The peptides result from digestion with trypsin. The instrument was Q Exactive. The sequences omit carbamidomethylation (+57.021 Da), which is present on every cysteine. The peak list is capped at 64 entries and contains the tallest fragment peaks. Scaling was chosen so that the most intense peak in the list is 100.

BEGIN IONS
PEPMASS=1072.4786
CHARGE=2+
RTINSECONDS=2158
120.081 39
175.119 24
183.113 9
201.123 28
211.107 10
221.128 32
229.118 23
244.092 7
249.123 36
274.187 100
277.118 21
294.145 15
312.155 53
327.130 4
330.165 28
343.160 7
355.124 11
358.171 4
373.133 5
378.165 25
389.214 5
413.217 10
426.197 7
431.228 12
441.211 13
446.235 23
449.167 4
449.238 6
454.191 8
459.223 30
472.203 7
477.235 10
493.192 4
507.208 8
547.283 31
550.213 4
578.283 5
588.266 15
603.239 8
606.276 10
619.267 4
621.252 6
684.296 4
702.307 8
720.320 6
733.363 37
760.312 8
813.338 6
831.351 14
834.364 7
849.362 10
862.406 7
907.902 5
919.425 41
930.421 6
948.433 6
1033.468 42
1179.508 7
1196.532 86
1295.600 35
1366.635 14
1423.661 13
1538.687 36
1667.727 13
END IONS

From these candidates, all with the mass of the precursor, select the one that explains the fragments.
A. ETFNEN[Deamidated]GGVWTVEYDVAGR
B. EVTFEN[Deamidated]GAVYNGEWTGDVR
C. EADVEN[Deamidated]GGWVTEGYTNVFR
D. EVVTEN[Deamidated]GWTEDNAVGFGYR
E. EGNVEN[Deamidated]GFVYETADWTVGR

Candidate B.

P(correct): 0.95
Ions assigned: {"y(2)": 274.19, "y(10)": 1196.53, "b(3)-H2O": 312.16, "y(9)": 1033.47, "y(8)": 919.43, "imm. F": 120.08, "y(6)": 733.36, "y(14)": 1538.69, "internal TF": 249.12, "y(11)": 1295.60, "internal TF-CO": 221.13, "y(5)": 547.28, "b(4)-H2O": 459.22, "a(2)": 201.12, "b(3)": 330.17, "internal TFE": 378.17, "y(1)": 175.12, "b(2)": 229.12, "y(4)": 446.24, "internal FE": 277.12, "b(5)-H2O": 588.27, "b(8)-H2O": 831.35, "y(12)": 1366.64, "y(15)": 1667.73, "y(13)": 1423.66, "b(8)": 849.36, "b(5)": 606.28, "b(4)": 477.24, "b(2)-H2O": 211.11, "b(7)-H2O": 760.31, "y(7)": 862.41, "y(10)-NH3": 1179.51, "internal N[Deamidated]GA": 244.09, "y(15)++": 834.36, "internal N[Deamidated]GAV": 343.16, "a(4)": 449.24, "b(9)": 948.43, "b(9)-H2O": 930.42, "internal EN[Deamidated]GA": 373.13, "y(3)": 389.21, "a(5)": 578.28, "y(16)++": 907.90, "internal TFEN[Deamidated]": 493.19, "internal FEN[Deamidated]G": 449.17}